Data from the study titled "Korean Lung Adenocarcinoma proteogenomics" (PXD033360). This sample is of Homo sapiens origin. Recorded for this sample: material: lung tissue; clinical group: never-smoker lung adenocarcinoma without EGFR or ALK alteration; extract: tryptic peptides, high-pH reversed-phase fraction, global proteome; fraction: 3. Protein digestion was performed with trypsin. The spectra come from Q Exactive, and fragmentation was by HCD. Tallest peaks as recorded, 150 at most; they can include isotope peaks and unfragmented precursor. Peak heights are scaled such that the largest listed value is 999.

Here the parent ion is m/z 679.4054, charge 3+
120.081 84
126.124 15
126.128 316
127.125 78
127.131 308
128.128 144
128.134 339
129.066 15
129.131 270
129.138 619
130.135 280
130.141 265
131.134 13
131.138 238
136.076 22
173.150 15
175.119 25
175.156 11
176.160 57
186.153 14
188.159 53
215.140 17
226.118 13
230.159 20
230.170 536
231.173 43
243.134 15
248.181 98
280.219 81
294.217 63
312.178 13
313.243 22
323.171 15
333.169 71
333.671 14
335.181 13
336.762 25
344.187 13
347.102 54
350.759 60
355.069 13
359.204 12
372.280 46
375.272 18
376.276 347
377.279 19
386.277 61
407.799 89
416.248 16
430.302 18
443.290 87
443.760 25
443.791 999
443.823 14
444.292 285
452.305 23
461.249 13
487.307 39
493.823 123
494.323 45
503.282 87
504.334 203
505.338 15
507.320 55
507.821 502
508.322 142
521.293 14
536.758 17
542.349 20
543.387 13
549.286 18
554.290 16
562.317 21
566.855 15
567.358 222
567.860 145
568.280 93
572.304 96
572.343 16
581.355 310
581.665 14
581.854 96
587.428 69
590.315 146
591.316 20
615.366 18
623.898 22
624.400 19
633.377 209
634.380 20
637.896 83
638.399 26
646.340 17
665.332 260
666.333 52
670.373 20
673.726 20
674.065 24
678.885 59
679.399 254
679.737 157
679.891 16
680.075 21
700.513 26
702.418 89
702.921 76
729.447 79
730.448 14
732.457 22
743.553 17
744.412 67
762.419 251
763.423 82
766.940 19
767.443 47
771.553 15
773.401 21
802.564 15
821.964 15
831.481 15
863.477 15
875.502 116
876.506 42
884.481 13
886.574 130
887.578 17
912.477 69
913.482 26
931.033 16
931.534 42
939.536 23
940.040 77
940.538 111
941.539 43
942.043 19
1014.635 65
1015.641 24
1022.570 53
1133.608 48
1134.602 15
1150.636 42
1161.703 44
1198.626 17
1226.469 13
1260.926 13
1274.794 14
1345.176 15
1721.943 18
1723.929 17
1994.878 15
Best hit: [TMT6plex]-K[TMT6plex]LADQFLEEQK[TMT6plex] (prob. 99%)
Calculated mass: 2035.1922 Da | Error: +1.1 ppm | Residues whose order the peaks leave open: none
Annotated peaks:
  120.081 imm(F)
  126.124 reporter ion
  126.128 reporter ion
  127.125 reporter ion
  127.131 reporter ion
  128.128 reporter ion
  128.134 reporter ion
  129.131 reporter ion
  129.138 reporter ion
  130.135 reporter ion
  130.141 reporter ion
  131.134 reporter ion
  131.138 reporter ion
  215.140 int. LE-CO
  230.170 tag ion
  231.173 tag ion isotope
  243.134 int. LE
  294.217 b1++
  350.759 b2++
  376.276 y1
  377.279 y1 isotope
  386.277 b3++
  443.791 b4++
  444.292 b4++ isotope
  487.307 y2-NH3
  504.334 y2
  505.338 y2 isotope
  507.821 b5++
  508.322 b5++ isotope
  581.355 b6++
  581.854 b6++ isotope
  587.428 b1
  615.366 y3-H2O
  633.377 y3
  634.380 y3 isotope
  637.896 b7++
  638.399 b7++ isotope
  673.726 prec-NH3+++
  674.065 prec-NH3+++ isotope
  700.513 b2
  702.418 b8++
  702.921 b8++ isotope
  743.553 a3
  744.412 y4-H2O
  762.419 y4
  763.423 y4 isotope
  766.940 b9++
  771.553 b3
  821.964 b10-H2O++
  875.502 y5
  876.506 y5 isotope
  886.574 b4
  887.578 b4 isotope
  1014.635 b5
  1015.641 b5 isotope
  1022.570 y6
  1133.608 y7-NH3
  1134.602 y7-NH3 isotope
  1150.636 y7
  1161.703 b6
  1274.794 b7